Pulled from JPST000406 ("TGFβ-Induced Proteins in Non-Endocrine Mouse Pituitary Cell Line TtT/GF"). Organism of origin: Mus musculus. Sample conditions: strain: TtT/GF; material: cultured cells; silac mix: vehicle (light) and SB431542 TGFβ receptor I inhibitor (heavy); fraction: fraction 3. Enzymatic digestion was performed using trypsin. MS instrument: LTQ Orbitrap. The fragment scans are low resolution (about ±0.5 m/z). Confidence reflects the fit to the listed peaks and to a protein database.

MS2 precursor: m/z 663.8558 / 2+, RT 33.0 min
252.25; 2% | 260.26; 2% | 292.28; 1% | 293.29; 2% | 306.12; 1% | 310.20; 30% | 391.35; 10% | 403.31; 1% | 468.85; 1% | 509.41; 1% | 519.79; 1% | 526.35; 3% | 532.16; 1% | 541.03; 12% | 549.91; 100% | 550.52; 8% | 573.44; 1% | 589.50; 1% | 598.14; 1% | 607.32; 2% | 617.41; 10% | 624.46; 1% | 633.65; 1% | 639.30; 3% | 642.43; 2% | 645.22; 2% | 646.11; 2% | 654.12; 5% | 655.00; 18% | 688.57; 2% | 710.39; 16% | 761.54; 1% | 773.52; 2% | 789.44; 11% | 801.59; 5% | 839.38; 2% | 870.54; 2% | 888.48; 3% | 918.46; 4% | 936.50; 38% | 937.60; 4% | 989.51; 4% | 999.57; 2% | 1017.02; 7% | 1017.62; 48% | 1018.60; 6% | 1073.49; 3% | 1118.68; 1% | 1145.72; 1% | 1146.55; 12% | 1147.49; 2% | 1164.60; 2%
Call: IDR(+6)PEAISEER(+6) - 99%
PTMs: a heavy SILAC label on R3 and a heavy SILAC label on R11; Monoisotopic mass: 1325.6978 Da; Mass error: -0.6 ppm; Share of listed intensity explained: 82%; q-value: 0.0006; From protein: Small COPII coat GTPase SAR1B (Sar1b, Q9CQC9); Neutral mass: 1325.697 Da; Residues whose order the peaks leave open: I1-D2
Assigned peaks:
* 310.20 = y2
* 526.35 = y4
* 639.30 = y5
* 710.39 = y6
* 839.38 = y7
* 936.50 = y8
* 549.91 = y9^2
* 391.35 = b3
* 617.41 = b5
* 801.59 = b7
* 888.48 = b8
* 1017.62 = b9
* 1146.55 = b10
* 918.46 = y8-H2O
* 541.03 = y9-H2O^2
* 999.57 = b9-H2O
* 773.52 = a7
* 989.51 = a9
* 655.00 = p-H2O^2
* 937.60 = y8 isotope
* 1018.60 = b9 isotope
* 1147.49 = b10 isotope